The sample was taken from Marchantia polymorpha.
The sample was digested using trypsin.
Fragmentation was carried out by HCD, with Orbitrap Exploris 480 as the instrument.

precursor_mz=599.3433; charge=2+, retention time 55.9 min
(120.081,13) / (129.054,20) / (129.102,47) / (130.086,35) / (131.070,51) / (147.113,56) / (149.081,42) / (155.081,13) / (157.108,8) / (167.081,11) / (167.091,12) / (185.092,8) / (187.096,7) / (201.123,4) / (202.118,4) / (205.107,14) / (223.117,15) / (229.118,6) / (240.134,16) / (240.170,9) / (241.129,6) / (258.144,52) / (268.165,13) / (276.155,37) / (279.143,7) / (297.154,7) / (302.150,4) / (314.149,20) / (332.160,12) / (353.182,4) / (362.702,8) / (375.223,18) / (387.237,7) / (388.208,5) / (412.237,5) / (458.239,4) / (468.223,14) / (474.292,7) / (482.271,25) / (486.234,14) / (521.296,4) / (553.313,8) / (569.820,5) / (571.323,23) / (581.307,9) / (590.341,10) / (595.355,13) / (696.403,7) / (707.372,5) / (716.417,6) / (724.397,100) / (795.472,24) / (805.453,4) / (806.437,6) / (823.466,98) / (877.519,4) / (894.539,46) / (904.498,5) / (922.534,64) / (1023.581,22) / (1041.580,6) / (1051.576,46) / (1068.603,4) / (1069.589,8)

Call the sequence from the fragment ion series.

The precursor's neutral mass is 1196.672 Da, given m/z 599.3433 and charge 2+.

y ladder (C-terminus first), start = water + proton (19.018):
y1 147.113: +128.095 = K
y2 276.155: +129.042 = E
y3 375.223: +99.068 = V
y4 474.292: +99.069 = V
y6 716.417: +242.125 = a gap that could be E + L/I, or K + N
y ion 1041.580: +325.163 = a stretch that the mass alone does not identify
Interval from the last y ion to the full peptide (MH+): 156.10 = R

b series, reading in from the N-terminus, initial value a proton (1.007):
b ion 482.271: +481.264 = a stretch that the mass alone does not identify
b ion 595.355: +113.084 = L/I
b ion 724.397: +129.042 = E
b ion 823.466: +99.069 = V
b ion 922.534: +99.068 = V
b ion 1051.576: +129.042 = E
Final b -> MH+ less water: 128.09 = K

Together the steps give R<325.163>LEVVEK, with each open stretch written as its mass. Read L as L or I.

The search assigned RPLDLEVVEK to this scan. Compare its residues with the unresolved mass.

325.163: PLD, 325.164 by calculation
The peptide's calculated mass is 1196.676 Da.

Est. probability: 99%
What each peak is:
* 129.102 = y1-H2O
* 130.086 = y1-NH3
* 147.113 = y1
* 201.123 = internal LD-CO
* 229.118 = internal LD
* 258.144 = y2-H2O
* 276.155 = y2
* 362.702 = b6(2+)
* 375.223 = y3
* 412.237 = b7(2+)
* 474.292 = y4
* 482.271 = b4
* 521.296 = y9(2+)
* 590.341 = prec-H2O(2+)
* 595.355 = b5
* 696.403 = a6
* 707.372 = b6-NH3
* 716.417 = y6
* 724.397 = b6
* 795.472 = a7
* 805.453 = b7-H2O
* 806.437 = b7-NH3
* 823.466 = b7
* 894.539 = a8
* 922.534 = b8
* 1023.581 = a9
* 1041.580 = y9
* 1051.576 = b9